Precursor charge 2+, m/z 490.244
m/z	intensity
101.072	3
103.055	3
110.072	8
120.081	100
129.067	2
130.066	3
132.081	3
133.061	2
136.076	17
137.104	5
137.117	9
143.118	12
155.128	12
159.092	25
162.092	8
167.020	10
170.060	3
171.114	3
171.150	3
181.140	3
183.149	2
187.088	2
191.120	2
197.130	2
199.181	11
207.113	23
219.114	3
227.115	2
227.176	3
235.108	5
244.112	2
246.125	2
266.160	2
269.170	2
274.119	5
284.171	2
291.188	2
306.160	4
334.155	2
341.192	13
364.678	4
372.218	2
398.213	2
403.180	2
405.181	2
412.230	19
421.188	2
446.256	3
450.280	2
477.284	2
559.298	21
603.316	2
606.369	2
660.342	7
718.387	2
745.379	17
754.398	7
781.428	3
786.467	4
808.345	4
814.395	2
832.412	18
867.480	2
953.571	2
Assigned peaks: 155.13 is y1; 284.17 is y2; 341.19 is y3; 412.23 is y4; 559.30 is y5; 745.38 is y6; 832.41 is y7; 235.11 is b2; 421.19 is b3; 137.12 is y1-H2O; 266.16 is y2-H2O; 364.68 is y6-NH3^2; 814.40 is y7-H2O; 403.18 is b3-H2O; 207.11 is a2; 101.07 is int AG-CO; 129.07 is int AG; 191.12 is int FA-CO; 219.11 is int FA; 246.13 is int SW-CO; 274.12 is int SW; 306.16 is int WF-CO; 334.16 is int WF; 405.18 is int FAGE; 120.08 is imm(F); 159.09 is imm(W)
Best match: FSWFAGEK[Label:13C(6)15N(2)], probability 99%
PTMs: a heavy SILAC label on K8
Calculated monoisotopic mass: 978.4691 Da
Cleavages seen: 7 of 7
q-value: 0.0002
Species: Homo sapiens
Neutral mass: 978.473 Da

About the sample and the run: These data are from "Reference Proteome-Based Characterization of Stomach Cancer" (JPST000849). This sample is of Homo sapiens origin. Experimental condition: strain: SNU-16; material: cells; health: stomach cancer; fraction: fraction 6. enzyme=trypsin. Run on Q Exactive, fragmented with HCD.